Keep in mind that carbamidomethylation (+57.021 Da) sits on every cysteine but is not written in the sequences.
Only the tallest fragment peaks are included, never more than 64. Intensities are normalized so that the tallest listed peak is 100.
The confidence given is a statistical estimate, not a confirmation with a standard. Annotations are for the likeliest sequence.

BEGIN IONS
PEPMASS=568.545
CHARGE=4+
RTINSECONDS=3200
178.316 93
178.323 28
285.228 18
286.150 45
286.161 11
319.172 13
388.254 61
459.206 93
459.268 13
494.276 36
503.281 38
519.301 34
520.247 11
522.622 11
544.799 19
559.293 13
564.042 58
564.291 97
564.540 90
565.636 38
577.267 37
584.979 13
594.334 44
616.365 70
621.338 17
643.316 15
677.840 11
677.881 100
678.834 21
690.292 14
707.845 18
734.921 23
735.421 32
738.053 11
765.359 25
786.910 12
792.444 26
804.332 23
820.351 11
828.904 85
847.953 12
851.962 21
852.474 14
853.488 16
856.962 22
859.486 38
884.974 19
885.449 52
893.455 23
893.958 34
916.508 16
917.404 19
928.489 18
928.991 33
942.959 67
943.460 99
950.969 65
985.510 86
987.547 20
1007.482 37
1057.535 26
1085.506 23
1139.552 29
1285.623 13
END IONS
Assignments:
- y3 +SGR, 319.172
- y5 +SN, 520.247
- y6 +G, 577.267
- y8 +NE, 820.351
- y9 +P, 917.404
- y9(2+), 459.206
- y18(2+), 893.455
- y19(2+) +D, 950.969
- z7, 690.292
- z8 +N, 804.332
- z11 +AIP, 1085.506
- z13 +TV, 1285.623
- z13(2+), 643.316
- z14(2+) +A, 678.834
- z17(2+) +KDG, 828.904
- z18(2+) +L, 885.449
- z19(2+) +D, 942.959
- z20(2+) +E, 1007.482
- b12(2+), 621.338
- b13(2+) +I, 677.881
- b15(3+) +PN, 522.622
- b16(2+) +E, 847.953
- b16(3+), 565.636
- c3 +KIE, 388.254
- c4 +D, 503.281
- c5 +L, 616.365
- c7 +KD, 859.486
- c8 +G, 916.508
- c9 +A, 987.547
- c9(2+), 494.276
- c10(2+) +T, 544.799
- c11(2+) +V, 594.334
- c14(2+) +AIP, 734.921
- c17(2+) +NEG, 884.974
- c18(2+) +S, 928.489
- c19(2+) +N, 985.510
- c21(2+) +SG, 1057.535
- y14-H2O(2+), 677.840
- precursor-H2O(4+), 564.042
- precursor-NH3(4+), 564.291
- precursor-NH3(4+) 13C, 564.540
- c14(2+) 13C, 735.421
- y18(2+) 13C, 893.958
- c18(2+) 13C, 928.991
- z19(2+) 13C, 943.460
Peptide call: KIEDLKDGATVAIPNEGSNSGR
Match confidence: high, 99%
Not ruled out: none in contention
Modified residues: none; Molecular formula: C94H159N29O36; Calculated mass: 2270.1503 Da; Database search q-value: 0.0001; Neutral mass: 2270.151 Da

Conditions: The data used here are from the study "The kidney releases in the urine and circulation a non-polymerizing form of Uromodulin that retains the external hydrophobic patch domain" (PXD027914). Recorded for this sample: organism: Homo sapiens; method: Orbitrap Fusion Lumos, trypsin digest, EThcD. The protease used was trypsin. MS2 fragmentation method: EThcD.